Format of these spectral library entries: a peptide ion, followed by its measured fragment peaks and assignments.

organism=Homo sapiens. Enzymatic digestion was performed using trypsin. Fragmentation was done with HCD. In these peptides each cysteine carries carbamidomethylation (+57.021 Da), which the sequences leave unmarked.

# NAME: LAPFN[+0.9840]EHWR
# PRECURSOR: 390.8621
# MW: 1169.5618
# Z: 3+
(110.072,0.09)(H immonium) (120.081,0.28)(F immonium) (129.103,0.10) (130.087,0.07) (141.103,0.04)(internal AP-CO)
(147.113,0.25) (149.024,0.08) (157.134,0.63)(a2) (159.092,0.03)(W immonium) (169.098,0.03)(internal AP)
(175.120,0.19)(y1) (185.129,0.26)(b2) (199.181,0.06) (201.124,0.03) (217.134,1.00)(internal PF-CO)
(221.104,0.02) (245.129,0.48)(internal PF) (249.099,0.05)(internal EH-H2O) (249.633,0.16)(y3++) (255.146,0.03)
(263.103,0.04)(internal FN[+0.9840]) (263.139,0.07) (267.109,0.02)(internal EH) (272.173,0.06) (276.171,0.05)
(278.197,0.02) (294.182,0.34) (304.166,0.02) (305.149,0.14)(y4-H2O++) (310.213,0.03)
(314.156,0.06)(y4++) (329.488,0.33)(y7+++) (344.171,0.04)(y2-NH3) (360.155,0.15)(internal PFN[+0.9840]) (361.199,0.28)(y2)
(362.663,0.03)(y5-H2O++) (363.155,0.03)(y5-NH3++) (371.668,0.24)(y5++) (373.225,0.04) (382.138,0.04)(internal N[+0.9840]EH)
(436.197,0.05)(y6-H2O++) (445.203,0.36)(y6++) (472.290,0.07) (481.232,0.03)(y3-NH3) (484.724,0.02)(y7-H2O++)
(489.199,0.04)(internal PFN[+0.9840]E) (493.238,0.02) (493.730,0.21)(y7++) (498.259,0.32)(y3) (555.389,0.10)
(568.218,0.02)(internal N[+0.9840]EHW) (609.294,0.04)(y4-H2O) (610.276,0.03)(y4-NH3) (627.302,0.47)(y4) (661.337,0.02)
(724.326,0.04) (725.305,0.12)(y5-NH3) (741.349,0.04) (742.329,0.95)(y5) (871.390,0.04)(y6-H2O)
(872.378,0.03)(y6-NH3) (888.414,0.03) (889.398,0.59)(y6) (900.391,0.02)
Reliability: almost certain, 99%

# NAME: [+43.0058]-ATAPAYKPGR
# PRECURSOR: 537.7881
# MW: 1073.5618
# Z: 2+
(127.087,0.10)(internal PG-CO) (129.102,0.17) (130.086,0.05) (136.076,0.04)(Y immonium) (141.102,0.06)(internal AP-CO)
(145.098,0.03)(internal TA-CO) (147.113,0.17) (155.082,0.08)(internal PG) (167.093,0.05) (169.097,0.11)(internal AP)
(170.093,0.03) (172.072,0.03) (173.092,0.06)(internal TA) (175.119,0.09)(y1) (188.103,0.04)(a2)
(195.088,0.05) (196.145,0.03) (198.088,0.36)(b2-H2O) (209.104,0.04) (210.099,0.11)
(215.139,0.03) (216.098,0.27)(b2) (226.118,0.04) (226.155,0.13)(internal KP) (227.139,0.03)
(238.094,0.32) (241.130,0.04) (244.166,0.80) (266.125,0.05) (269.125,0.20)(b3-H2O)
(281.136,0.06) (287.135,0.05)(b3) (292.104,0.03) (292.166,0.06)(internal YK) (295.176,0.02)
(309.131,0.31) (310.680,0.02)(y5++) (312.166,0.04)(y3-NH3) (329.193,0.23)(y3) (332.161,0.08)(internal PAY)
(337.162,0.05) (346.198,0.05)(y6++) (363.140,0.03) (380.168,0.25) (394.724,0.48)(y7++)
(430.242,0.07)(y8++) (457.288,0.12)(y4) (460.255,0.05)(internal PAYK) (469.250,0.02) (499.242,0.03)
(516.284,0.03) (527.237,0.06) (620.352,0.22)(y5) (691.389,0.20)(y6) (694.344,0.02)
(730.316,0.03) (765.379,0.05) (771.414,0.04)(y7-NH3) (788.442,1.00)(y7) (830.346,0.03)
(836.416,0.05) (859.479,0.10)(y8) (938.458,0.03) (960.530,0.04)(y9)
Reliability: almost certain, 99%

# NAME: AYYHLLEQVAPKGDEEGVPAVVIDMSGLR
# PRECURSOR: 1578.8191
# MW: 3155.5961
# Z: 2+
(101.071,0.05)(Q immonium) (110.071,0.20)(H immonium) (129.102,0.05) (137.116,0.05) (138.054,0.17)
(175.118,0.39)(y1) (185.127,0.05) (204.087,0.07) (371.227,0.06) (507.226,0.05)
(535.228,0.40)(b4) (563.296,0.87)(y5) (620.319,0.10)(a5) (648.312,0.45)(b5) (678.321,0.06)(y6)
(761.396,0.34)(b6) (791.400,0.16)(y7) (795.381,0.07) (886.430,0.06) (890.443,0.54)(b7)
(891.470,0.25) (897.097,0.06) (903.488,0.07) (943.386,0.05) (1018.491,0.40)(b8)
(1090.571,0.10) (1117.561,0.63)(b9) (1119.553,0.06) (1120.519,0.05) (1157.632,0.56)(y11)
(1159.632,0.09) (1188.606,0.59)(b10) (1248.596,0.14) (1249.072,0.08) (1255.615,0.20)
(1258.606,0.33) (1259.578,0.19) (1288.660,0.12)(b24-H2O++) (1312.690,0.06) (1313.702,0.16)(y13)
(1324.653,0.06) (1337.649,0.06) (1340.576,0.07) (1380.207,0.06)(y26++) (1380.707,0.17)(y26++ isotope)
(1400.697,0.09) (1413.737,0.07)(b12) (1485.712,0.06) (1547.727,0.10) (1557.765,0.09)
(1563.406,0.07) (1569.740,0.08) (1570.260,0.23) (1572.170,0.09) (1581.256,1.00)
(1585.775,0.15)(b14) (1586.762,0.17) (1743.822,0.10) (1968.996,0.55)(y19) (1971.958,0.19)
(1999.938,0.18)(b18) (2040.062,0.25)(y20) (2041.039,0.28) (2595.275,0.16)
Reliability: almost certain, 99%